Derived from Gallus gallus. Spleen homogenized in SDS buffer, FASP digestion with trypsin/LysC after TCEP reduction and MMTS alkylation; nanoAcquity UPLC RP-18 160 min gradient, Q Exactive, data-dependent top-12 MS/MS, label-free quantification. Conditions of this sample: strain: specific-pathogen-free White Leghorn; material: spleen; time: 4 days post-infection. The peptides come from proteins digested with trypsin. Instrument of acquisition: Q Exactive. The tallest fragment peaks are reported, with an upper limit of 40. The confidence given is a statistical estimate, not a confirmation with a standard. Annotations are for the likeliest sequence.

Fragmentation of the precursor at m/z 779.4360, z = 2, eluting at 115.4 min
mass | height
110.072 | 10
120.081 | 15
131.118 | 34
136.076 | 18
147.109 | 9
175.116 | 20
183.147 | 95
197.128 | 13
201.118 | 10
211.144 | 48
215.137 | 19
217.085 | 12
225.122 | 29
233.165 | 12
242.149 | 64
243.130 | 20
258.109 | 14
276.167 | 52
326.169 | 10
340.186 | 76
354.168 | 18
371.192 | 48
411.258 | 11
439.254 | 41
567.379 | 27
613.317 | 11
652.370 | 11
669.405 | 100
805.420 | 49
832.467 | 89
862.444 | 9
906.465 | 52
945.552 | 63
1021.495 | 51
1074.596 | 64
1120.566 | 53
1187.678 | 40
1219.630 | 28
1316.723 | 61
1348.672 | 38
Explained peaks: Y immonium = 136.076; y1 = 175.116; b2-NH3 = 225.122; b2 = 242.149; int QE = 258.109; b3-NH3 = 354.168; b3 = 371.192; b5 = 613.317; y6 = 669.405; y7 = 832.467; y8 = 945.552; y9 = 1074.596; y10 = 1187.678; y11 = 1316.723
Top hit: LQELEIYPGIQVR [confident, 99%]
PTMs: none; Elemental formula: C71H116N18O21; Monoisotopic mass: 1556.8562 Da; Backbone bonds with an ion: 7 of 12; Source protein: Dehydrogenase/reductase SDR family member 6 (BDH2, A0A8V0YS74); Precursor neutral mass: 1556.857 Da; Residues whose order the peaks leave open: L1-Q2, P8-V12